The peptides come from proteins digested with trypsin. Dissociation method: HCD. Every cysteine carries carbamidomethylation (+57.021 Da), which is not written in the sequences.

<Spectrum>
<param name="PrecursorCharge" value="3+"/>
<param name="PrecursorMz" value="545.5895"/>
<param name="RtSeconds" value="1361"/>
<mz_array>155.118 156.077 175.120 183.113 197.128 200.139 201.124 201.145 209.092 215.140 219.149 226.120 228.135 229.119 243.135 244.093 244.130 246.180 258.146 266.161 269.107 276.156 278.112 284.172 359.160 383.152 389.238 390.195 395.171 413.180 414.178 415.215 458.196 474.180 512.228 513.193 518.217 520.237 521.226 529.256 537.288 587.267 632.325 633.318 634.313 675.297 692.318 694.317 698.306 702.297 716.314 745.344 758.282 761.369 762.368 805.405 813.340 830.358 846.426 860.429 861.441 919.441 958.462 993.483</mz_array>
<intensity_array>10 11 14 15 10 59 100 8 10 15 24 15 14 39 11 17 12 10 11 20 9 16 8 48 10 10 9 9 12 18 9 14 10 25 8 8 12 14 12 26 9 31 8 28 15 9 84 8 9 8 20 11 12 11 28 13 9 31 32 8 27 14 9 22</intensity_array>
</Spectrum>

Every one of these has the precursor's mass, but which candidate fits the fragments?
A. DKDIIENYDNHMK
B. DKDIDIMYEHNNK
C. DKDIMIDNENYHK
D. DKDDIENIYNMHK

Answer: D

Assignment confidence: 0.99
Fragment matches: 226.12 = b2-18 | 244.13 = b2 | 266.16 = y2-18 | 284.17 = y2 | 359.16 = b3 | 383.15 = internal NMH | 415.22 = y3 | 474.18 = b4 | 512.23 = y4-17 | 529.26 = y4 | 587.27 = b5 | 675.30 = y5-17 | 692.32 = y5 | 698.31 = b6-18 | 716.31 = b6 | 805.41 = y6 | 813.34 = b7-17 | 830.36 = b7 | 919.44 = y7